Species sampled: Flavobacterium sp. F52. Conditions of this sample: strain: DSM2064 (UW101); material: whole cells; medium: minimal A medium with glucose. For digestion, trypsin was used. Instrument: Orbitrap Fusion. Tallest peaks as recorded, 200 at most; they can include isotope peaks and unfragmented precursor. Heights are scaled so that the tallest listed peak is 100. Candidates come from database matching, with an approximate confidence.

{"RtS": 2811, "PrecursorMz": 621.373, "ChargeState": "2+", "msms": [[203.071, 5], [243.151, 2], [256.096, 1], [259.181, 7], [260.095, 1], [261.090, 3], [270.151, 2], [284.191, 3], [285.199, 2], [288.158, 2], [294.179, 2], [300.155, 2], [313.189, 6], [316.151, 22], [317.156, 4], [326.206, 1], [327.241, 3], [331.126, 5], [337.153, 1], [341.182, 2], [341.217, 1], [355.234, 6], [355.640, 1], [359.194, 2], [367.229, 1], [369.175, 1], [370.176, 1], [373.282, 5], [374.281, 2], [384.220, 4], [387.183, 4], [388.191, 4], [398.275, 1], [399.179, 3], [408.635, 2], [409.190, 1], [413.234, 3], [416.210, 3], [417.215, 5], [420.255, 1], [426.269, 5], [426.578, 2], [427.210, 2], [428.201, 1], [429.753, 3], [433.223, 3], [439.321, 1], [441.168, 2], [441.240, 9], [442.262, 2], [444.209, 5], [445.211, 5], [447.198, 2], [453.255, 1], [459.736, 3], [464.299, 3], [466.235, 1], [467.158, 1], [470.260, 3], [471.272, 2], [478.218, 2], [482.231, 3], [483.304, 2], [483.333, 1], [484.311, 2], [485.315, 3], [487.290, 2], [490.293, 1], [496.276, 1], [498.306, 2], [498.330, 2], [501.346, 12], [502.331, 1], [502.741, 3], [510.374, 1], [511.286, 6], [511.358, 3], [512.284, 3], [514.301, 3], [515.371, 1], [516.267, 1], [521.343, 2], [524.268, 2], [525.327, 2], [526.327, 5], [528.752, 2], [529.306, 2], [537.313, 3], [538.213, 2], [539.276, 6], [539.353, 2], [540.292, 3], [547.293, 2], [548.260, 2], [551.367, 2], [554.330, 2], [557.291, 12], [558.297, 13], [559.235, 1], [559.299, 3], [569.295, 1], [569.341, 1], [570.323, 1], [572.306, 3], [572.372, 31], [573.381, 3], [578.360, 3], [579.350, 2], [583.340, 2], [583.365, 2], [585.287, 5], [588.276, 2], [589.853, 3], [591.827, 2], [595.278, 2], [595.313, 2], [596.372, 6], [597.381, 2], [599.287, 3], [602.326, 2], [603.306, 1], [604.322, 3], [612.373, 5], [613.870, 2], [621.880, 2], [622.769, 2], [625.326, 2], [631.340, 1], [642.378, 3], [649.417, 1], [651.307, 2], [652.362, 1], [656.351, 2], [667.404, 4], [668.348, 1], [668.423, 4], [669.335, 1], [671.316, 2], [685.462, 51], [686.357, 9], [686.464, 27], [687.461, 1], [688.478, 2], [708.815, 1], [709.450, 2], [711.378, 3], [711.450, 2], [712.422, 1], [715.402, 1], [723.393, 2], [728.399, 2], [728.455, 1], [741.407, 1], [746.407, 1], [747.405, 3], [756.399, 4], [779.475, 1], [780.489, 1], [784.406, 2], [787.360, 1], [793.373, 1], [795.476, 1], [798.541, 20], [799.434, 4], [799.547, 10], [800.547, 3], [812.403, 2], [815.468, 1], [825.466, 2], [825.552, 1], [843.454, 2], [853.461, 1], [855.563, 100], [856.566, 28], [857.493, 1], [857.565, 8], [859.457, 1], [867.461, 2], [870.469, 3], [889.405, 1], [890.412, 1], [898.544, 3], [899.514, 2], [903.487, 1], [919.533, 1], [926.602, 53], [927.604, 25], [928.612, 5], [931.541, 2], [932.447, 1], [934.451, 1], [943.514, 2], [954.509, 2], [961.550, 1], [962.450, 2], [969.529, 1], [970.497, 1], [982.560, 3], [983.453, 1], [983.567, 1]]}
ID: SDIAGILAQLLK
Estimated confidence: high
Mods: none | Elemental formula: C56H100N14O17 | Calculated mass: 1240.7391 Da | Share of listed intensity explained: 56% | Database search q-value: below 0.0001 | Observed mass: 1240.731 Da
Peak labels: a3+ at 288.158, int. DIA at 300.155, int. LAQ at 313.189, b3+ at 316.151, b3+ iso1 at 317.156, int. QLL at 355.234, a4+ at 359.194, b4-H2O+ at 369.175, y3+ at 373.282, b4+ at 387.183, a5+ at 416.210, int. ILAQ at 426.269, b5+ at 444.209, y4-NH3+ at 484.311, y4+ at 501.346, b6-H2O+ at 539.276, b6+ at 557.291, y11-NH3++ at 569.341, y5+ at 572.372, y5+ iso1 at 573.381, prec-H2O++ at 612.373, b7-H2O+ at 652.362, y6-NH3+ at 668.423, y6+ at 685.462, y6+ iso1 at 686.464, b8-H2O+ at 723.393, b8+ at 741.407, y7+ at 798.541, y7+ iso1 at 799.547, y7+ iso2 at 800.547, y8+ at 855.563, y8+ iso1 at 856.566, y8+ iso2 at 857.565, y9+ at 926.602, y9+ iso1 at 927.604, y9+ iso2 at 928.612, b10+ at 982.560, b10+ iso1 at 983.567